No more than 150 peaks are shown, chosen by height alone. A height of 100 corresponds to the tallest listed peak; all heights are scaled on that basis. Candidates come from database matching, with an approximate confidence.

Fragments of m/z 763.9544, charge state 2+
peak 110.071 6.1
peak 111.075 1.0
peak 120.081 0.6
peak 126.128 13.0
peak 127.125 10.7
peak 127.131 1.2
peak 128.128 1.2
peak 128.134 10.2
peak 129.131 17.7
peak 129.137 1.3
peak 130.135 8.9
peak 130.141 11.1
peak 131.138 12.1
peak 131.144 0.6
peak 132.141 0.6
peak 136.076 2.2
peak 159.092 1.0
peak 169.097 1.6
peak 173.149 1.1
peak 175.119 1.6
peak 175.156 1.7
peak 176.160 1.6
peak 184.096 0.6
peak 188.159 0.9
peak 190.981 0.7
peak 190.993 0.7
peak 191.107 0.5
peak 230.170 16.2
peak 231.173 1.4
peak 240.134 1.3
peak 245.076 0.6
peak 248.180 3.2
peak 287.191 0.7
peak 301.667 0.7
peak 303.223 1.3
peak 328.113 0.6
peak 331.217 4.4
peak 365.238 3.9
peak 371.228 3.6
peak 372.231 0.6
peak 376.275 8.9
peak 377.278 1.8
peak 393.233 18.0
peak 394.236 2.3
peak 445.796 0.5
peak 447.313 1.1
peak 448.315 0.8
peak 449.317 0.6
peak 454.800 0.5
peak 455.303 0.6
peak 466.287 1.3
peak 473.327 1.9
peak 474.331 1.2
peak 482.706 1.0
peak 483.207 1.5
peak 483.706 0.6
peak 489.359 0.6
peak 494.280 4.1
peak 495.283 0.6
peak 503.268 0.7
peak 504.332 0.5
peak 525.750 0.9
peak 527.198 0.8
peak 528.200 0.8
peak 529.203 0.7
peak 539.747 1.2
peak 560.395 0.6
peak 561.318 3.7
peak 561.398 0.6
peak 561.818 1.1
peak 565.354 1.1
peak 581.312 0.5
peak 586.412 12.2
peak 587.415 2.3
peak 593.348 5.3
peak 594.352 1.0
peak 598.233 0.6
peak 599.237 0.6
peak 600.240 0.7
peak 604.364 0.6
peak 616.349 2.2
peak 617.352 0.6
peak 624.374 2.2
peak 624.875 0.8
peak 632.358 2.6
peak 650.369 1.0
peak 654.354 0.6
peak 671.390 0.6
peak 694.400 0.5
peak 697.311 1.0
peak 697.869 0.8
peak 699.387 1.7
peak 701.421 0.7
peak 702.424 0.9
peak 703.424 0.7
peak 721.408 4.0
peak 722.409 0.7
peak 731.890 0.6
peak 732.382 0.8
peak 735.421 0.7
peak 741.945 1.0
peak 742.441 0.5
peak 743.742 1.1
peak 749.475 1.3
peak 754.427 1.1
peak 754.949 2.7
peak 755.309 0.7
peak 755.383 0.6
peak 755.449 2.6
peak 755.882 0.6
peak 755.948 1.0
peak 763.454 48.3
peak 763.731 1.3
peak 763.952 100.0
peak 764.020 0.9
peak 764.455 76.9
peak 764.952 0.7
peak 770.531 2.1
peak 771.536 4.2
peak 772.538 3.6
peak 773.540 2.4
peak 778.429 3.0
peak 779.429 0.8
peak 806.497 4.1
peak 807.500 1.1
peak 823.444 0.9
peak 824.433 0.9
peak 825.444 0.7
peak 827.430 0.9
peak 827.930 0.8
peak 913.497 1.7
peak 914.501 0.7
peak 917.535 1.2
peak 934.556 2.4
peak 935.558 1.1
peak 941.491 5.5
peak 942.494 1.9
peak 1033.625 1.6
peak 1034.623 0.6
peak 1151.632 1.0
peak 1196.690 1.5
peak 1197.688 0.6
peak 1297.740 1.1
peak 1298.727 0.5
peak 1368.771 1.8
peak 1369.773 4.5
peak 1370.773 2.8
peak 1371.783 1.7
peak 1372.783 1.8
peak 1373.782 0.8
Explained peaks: 376.275 = y1; 489.359 = y2; 586.412 = y3; 749.475 = y4; 806.497 = y5; 934.556 = y6; 1033.625 = y7; 1196.690 = y8; 331.217 = b1; 494.280 = b2; 593.348 = b3; 721.408 = b4; 778.429 = b5; 941.491 = b6; 1151.632 = b8; 917.535 = y6-NH3; 303.223 = a1; 466.287 = a2; 565.354 = a3; 913.497 = a6; 754.949 = precursor-H2O++; 763.952 = precursor++; 136.076 = immonium Y; 230.170 = whole tag; 126.128 = reporter ion; 127.125 = reporter ion; 127.131 = reporter ion; 128.128 = reporter ion; 128.134 = reporter ion; 129.131 = reporter ion; 129.137 = reporter ion; 130.135 = reporter ion; 130.141 = reporter ion; 131.138 = reporter ion; 131.144 = reporter ion; 132.141 = reporter ion isotope; 231.173 = whole tag isotope; 377.278 = y1 isotope; 495.283 = b2 isotope; 587.415 = y3 isotope; 594.352 = b3 isotope; 722.409 = b4 isotope; 755.449 = precursor-H2O++ isotope; 755.948 = precursor-H2O++ 2nd isotope; 764.455 = precursor++ isotope; 764.952 = precursor++ 2nd isotope; 779.429 = b5 isotope; 807.500 = y5 isotope; 914.501 = a6 isotope; 935.558 = y6 isotope; 942.494 = b6 isotope; 1034.623 = y7 isotope; 1197.688 = y8 isotope
Best candidate: [TMT6plex]-TYVQGYPLK[TMT6plex], probability 99%
Error: +2.1 ppm
Cleavages seen: 8 of 8
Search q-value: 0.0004
From protein: Bacteriocin (DQK91_03030, A0A6P1ZMJ8)
Protein positions: 184-192
Neutral mass: 1525.894 Da
Specificity: one end was not made by the enzyme

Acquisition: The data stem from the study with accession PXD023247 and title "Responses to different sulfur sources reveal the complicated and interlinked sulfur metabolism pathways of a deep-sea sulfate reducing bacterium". Derived from Oceanidesulfovibrio marinus. Sample conditions: run type: fraction series; strain: CS1; material: cells. Peptides were produced with trypsin as the protease. Precursors were fragmented using HCD; instrument: Q Exactive Plus.